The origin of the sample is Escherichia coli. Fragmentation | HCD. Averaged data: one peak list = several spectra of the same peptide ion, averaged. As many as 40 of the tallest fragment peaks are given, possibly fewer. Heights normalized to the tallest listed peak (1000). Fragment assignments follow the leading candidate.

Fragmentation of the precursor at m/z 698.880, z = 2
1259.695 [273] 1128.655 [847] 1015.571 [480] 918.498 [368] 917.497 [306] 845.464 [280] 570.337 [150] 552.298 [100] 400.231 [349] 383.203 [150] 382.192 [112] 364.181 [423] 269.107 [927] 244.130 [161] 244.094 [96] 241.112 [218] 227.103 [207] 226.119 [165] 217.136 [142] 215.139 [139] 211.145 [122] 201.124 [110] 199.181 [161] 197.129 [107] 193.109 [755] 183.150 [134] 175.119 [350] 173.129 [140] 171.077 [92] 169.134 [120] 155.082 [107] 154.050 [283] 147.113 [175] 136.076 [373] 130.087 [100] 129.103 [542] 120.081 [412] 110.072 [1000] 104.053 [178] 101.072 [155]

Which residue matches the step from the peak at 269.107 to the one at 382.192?
Taking the difference yields 113.085, in agreement with leucine or isoleucine (L/I), residue mass 113.084.

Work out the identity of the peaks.
- 101.072: Imm-Q
- 104.053: Imm-M
- 110.072: Imm-H
- 120.081: Imm-F
- 155.082: internal PG
- 175.119: y1
- 183.150: internal IP-28
- 211.145: internal IP
- 226.119: internal PGA
- 241.112: a2
- 269.107: b2
- 364.181: b3-18
- 382.192: b3
- 383.203: y4-17
- 400.231: y4
- 552.298: b5
- 570.337: y6
- 845.464: y8
- 1015.571: y10
- 1128.655: y11
- 1259.695: y12

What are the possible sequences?
HMLGLFQGIPGAR (confident, 99%)